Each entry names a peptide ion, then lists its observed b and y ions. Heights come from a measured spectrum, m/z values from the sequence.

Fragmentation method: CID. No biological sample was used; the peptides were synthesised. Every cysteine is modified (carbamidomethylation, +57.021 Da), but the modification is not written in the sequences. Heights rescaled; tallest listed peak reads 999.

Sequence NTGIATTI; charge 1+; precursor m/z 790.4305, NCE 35
233.150,40 y2;273.119,260 b3;334.197,60 y3;
386.203,519 b4;405.234,240 y4;457.241,739 b5;
518.318,120 y5;558.288,999 b6;575.340,380 y6;
659.336,639 b7;676.388,340 y7

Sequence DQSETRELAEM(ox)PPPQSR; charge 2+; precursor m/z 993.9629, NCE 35
681.368,444 y6;764.383,555 y13²⁺;828.403,222 y7;
936.449,999 y16²⁺;1159.523,444 b10;1306.558,222 b11

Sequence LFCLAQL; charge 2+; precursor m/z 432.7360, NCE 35
132.102,30 y1;261.160,360 b2;421.190,120 b3;
604.312,999 y5;605.312,300 b5;733.370,100 b6;
751.381,160 y6

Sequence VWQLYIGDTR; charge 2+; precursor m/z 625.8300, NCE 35
276.167,380 y2;286.155,420 b2;391.194,180 y3;
414.214,500 b3;448.215,809 y4;483.256,150 y8²⁺;
527.298,390 b4;561.299,669 y5;576.296,200 y9²⁺;
690.361,420 b5;724.362,969 y6;803.445,569 b6;
837.446,829 y7;860.466,180 b7;965.505,999 y8;
975.493,130 b8;1076.541,30 b9

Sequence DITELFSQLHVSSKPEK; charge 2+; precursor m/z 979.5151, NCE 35
330.166,64 b3;373.208,516 y3;456.251,64 y8²⁺;
459.209,193 b4;501.303,129 y4;512.793,32 y9²⁺;
572.293,258 b5;576.822,48 y10²⁺;588.335,210 y5;
592.801,48 b10²⁺;620.338,161 y11²⁺;642.335,97 b11²⁺;
675.367,774 y6;685.851,81 b12²⁺;693.872,113 y12²⁺;
719.361,451 b6;729.367,81 b13²⁺;750.414,387 y13²⁺;
774.436,403 y7;793.415,97 b14²⁺;806.393,145 b7;
814.936,500 y14²⁺;841.941,97 b15²⁺;865.460,644 y15²⁺;
906.462,290 b16²⁺;911.495,902 y8;922.002,596 y16²⁺;
934.452,210 b8;1024.579,483 y9;1047.536,290 b9;
1152.637,226 y10;1184.595,596 b10;1239.669,935 y11;
1283.663,902 b11;1370.695,226 b12;1386.738,758 y12;
1457.727,129 b13;1499.822,226 y13;1585.822,999 b14;
1628.864,48 y14;1729.912,48 y15;1811.917,48 b16

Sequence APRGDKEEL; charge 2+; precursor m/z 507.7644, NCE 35
261.145,40 y2;313.174,70 b6²⁺;325.198,30 b3;
345.669,30 y6²⁺;377.696,110 b7²⁺;390.187,20 y3;
423.719,70 y7²⁺;442.217,999 b8²⁺;472.246,70 y8²⁺;
497.247,200 b5;518.282,30 y4;625.342,290 b6;
690.330,20 y6;754.384,290 b7;883.427,20 b8

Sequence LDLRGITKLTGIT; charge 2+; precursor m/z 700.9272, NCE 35
391.219,10 y4;449.279,10 b8²⁺;498.303,30 b4;
504.303,20 y5;505.821,30 b9²⁺;555.325,20 b5;
556.345,40 b10²⁺;584.856,70 b11²⁺;586.872,999 y11²⁺;
632.398,70 y6;641.398,270 b12²⁺;668.409,80 b6;
733.445,20 y7;769.457,60 b7;897.552,50 b8;
1010.636,50 b9;1111.683,10 b10;1168.705,20 b11

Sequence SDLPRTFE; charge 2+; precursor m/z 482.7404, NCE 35
148.060,50 y1;203.066,80 b2;295.129,30 y2;
316.150,280 b3;325.169,20 y5²⁺;381.711,340 y6²⁺;
396.177,20 y3;409.214,60 b7²⁺;413.203,20 b4;
439.224,20 y7²⁺;552.278,50 y4;569.304,20 b5;
649.330,999 y5;670.352,30 b6;762.414,180 y6;
817.420,140 b7

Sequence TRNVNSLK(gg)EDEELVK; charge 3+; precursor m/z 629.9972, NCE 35
244.658,30 y4²⁺;246.181,50 y2;258.156,50 b2;
293.159,110 b5²⁺;336.675,50 b6²⁺;359.265,120 y3;
372.199,150 b3;393.217,30 b7²⁺;431.214,30 y7²⁺;
471.267,140 b4;488.308,190 y4;514.286,500 b8²⁺;
552.283,869 y8²⁺;578.807,240 b9²⁺;585.310,400 b5;
608.825,440 y9²⁺;617.350,460 y5;636.321,10 b10²⁺;
652.341,180 y10²⁺;672.342,330 b6;700.842,60 b11²⁺;
709.362,90 y11²⁺;732.377,420 y6;758.896,80 y12²⁺;
765.363,160 b12²⁺;785.426,789 b7;815.918,20 y13²⁺;
821.905,350 b13²⁺;861.420,999 y7;871.439,490 b14²⁺;
893.968,10 y14²⁺;1027.564,20 b8;1103.558,250 y8;
1271.634,20 b10

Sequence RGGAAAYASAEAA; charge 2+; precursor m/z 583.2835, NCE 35
290.135,20 y3;342.188,10 b4;361.172,20 y4;
413.226,20 b5;438.720,20 b10²⁺;448.204,80 y5;
484.263,30 b6;503.241,490 b11²⁺;538.760,999 b12²⁺;
718.363,140 b8;805.395,50 b9;876.432,90 b10;
895.416,10 y10;1005.475,150 b11

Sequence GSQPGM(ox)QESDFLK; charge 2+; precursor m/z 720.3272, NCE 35
273.119,20 b3;407.265,20 y3;522.292,20 y4;
535.745,10 y9²⁺;574.229,20 b6;584.271,999 y10²⁺;
609.324,40 y5;648.300,150 y11²⁺;691.816,10 y12²⁺;
702.288,90 b7;738.367,30 y6;831.330,20 b8;
866.425,30 y7;1013.461,20 y8;1033.389,20 b10;
1070.482,20 y9;1167.535,619 y10;1180.458,10 b11;
1293.542,40 b12